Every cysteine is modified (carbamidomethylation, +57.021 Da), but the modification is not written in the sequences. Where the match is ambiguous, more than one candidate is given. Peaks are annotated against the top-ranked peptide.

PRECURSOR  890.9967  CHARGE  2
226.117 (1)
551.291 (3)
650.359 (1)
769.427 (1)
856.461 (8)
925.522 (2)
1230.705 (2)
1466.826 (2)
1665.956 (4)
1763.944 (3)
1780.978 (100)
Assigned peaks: y7 856.461, y10 1230.705, y12 1466.826, y13^2 769.427, y14 1665.956, b5 551.291, b6 650.359, b8 925.522, b2-H2O 226.117, precursor 1780.978
First choice: DKAHVVFKPSLQQQR (90%)
Monoisotopic mass: 1779.9744 Da
Precursor mass error: +2.5 ppm
Share of listed intensity explained: 98%
Bond coverage: 6 of 14
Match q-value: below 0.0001
Neutral mass: 1779.979 Da
Order not shown by the fragments: H4-V5, F7-K8, P9-R15

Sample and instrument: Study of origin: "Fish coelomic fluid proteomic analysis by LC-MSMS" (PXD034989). Proteins were proteolysed with trypsin. The peptides were measured on timsTOF Pro.